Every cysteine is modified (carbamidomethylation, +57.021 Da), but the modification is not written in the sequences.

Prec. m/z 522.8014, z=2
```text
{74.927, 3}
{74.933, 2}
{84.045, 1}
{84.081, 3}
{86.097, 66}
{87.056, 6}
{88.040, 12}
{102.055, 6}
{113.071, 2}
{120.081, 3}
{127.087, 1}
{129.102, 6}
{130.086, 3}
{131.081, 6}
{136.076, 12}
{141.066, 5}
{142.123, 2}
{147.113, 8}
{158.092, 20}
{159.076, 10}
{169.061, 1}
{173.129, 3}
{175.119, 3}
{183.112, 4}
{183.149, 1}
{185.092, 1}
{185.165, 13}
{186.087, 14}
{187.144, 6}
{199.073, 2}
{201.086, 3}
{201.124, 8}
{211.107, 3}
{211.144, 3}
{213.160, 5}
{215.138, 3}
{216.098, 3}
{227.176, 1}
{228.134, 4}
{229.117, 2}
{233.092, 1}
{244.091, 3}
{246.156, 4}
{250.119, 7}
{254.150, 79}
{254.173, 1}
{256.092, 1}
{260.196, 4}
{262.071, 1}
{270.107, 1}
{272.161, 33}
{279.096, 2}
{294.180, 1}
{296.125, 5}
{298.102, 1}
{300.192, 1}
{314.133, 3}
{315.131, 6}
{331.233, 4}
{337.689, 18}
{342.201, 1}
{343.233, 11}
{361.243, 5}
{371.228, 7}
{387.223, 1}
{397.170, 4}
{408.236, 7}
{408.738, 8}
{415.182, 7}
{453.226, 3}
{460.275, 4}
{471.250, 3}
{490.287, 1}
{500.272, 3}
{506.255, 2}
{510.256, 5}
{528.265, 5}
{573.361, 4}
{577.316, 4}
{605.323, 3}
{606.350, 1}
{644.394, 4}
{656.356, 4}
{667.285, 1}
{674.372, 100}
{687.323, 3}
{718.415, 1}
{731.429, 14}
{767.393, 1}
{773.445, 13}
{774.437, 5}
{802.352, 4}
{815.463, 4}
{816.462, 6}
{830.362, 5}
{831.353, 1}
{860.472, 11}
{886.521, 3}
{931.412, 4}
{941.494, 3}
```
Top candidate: SAIEAAQ[Deamidated]IIK - 98%
PTMs: deamidation on Q7 | Chemical formula: C46H81N11O16 | Precursor error: +1.9 ppm | Backbone bonds with an ion: 6 of 9 | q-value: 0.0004 | Precursor neutral mass: 1043.588 Da
Fragment annotation: b3-H2O 254.15, imm. L/I 86.10, b3 272.16, y7 773.45, b2 159.08, y1 147.11, a2 131.08, y1-H2O 129.10, imm. E 102.06, b2-H2O 141.07, y6 644.39, y2 260.20, y5 573.36, y8 886.52, y1-NH3 130.09, imm. K-NH3 84.08, b8-H2O 767.39, y7++ 387.22, imm. E-H2O 84.05

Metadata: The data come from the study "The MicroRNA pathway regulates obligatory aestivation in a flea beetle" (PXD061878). Sample source (organism): Psylliodes chrysocephalus. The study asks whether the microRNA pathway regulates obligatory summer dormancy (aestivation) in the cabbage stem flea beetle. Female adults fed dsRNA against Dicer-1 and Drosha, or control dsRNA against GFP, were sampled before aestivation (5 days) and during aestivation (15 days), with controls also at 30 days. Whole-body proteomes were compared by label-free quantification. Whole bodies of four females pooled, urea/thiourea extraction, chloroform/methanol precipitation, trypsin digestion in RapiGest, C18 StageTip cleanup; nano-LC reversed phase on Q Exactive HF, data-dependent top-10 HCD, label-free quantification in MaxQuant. Conditions of this sample: material: whole body, adult females (pool of 4). The peptides result from digestion with trypsin. Note that fragmentation was by HCD.